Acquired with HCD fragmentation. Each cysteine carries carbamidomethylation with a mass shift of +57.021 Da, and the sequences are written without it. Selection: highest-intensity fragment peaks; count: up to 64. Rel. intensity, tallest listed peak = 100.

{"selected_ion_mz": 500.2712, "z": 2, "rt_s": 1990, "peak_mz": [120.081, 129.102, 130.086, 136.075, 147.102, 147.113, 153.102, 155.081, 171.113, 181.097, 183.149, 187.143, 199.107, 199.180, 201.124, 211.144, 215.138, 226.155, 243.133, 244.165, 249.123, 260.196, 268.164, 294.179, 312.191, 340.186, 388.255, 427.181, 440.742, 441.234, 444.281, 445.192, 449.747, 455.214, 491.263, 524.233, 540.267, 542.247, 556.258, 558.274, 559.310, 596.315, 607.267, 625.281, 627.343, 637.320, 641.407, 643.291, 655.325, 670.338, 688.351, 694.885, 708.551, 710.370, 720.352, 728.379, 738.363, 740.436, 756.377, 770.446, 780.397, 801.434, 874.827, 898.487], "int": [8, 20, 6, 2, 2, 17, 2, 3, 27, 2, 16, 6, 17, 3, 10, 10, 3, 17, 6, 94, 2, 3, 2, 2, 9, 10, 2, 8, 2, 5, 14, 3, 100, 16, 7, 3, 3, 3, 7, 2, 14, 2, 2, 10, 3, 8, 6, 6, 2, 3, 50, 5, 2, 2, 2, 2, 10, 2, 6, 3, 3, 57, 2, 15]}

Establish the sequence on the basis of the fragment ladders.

The precursor m/z of 500.2712 at charge 2+ translates to a neutral mass of 998.528 Da.

y series (read from the C-terminus; start 19.018, water plus a proton):
y1 147.113: +128.095 = K
y2 244.165: +97.052 = P
y4 444.281: +200.116 = maybe L/I + S, or T + V; order not shown
y5 559.310: +115.029 = D
y6 688.351: +129.041 = E
y7 801.434: +113.083 = L/I
y8 898.487: +97.053 = P
Beyond the last y ion, up to the whole peptide (MH+): 101.05 = T

b series, N-terminal end first, starting from the mass of a proton (1.007):
b2 199.107: +198.100 = maybe P + T; order not shown
b3 312.191: +113.084 = L/I
b4 441.234: +129.043 = E
b5 556.258: +115.024 = D
b6 643.291: +87.033 = S
b7 756.377: +113.086 = L/I
What remains between the final b ion and the whole peptide (MH+, less water)? 225.15 = maybe K + P; order not shown

Matched peptide: TPLEDSIPK. Calculated mass: 998.528 Da. The masses do not tell L from I, so that choice is not read from the ladders.

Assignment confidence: confident, 99%
What each peak is:
147.113: y1 +K
244.165: y2 +P
444.281: y4 +SI
559.310: y5 +D
688.351: y6 +E
801.434: y7 +L
898.487: y8 +P
449.747: y8 2+
199.107: b2 +TP
312.191: b3 +L
441.234: b4 +E
556.258: b5 +D
643.291: b6 +S
756.377: b7 +I
129.102: y1-H2O
130.086: y1-NH3
226.155: y2-H2O
670.338: y6-H2O
440.742: y8-H2O 2+
181.097: b2-H2O
294.179: b3-H2O
625.281: b6-H2O
738.363: b7-H2O
171.113: a2
728.379: a7
491.263: prec-H2O 2+
183.149: int(PL-CO)
201.124: int(SI)
211.144: int(PL)
215.138: int(LE-CO)
243.133: int(LE)
340.186: int(PLE)
445.192: int(LEDS)
455.214: int(PLED)
542.247: int(PLEDS)
655.325: int(PLEDSI)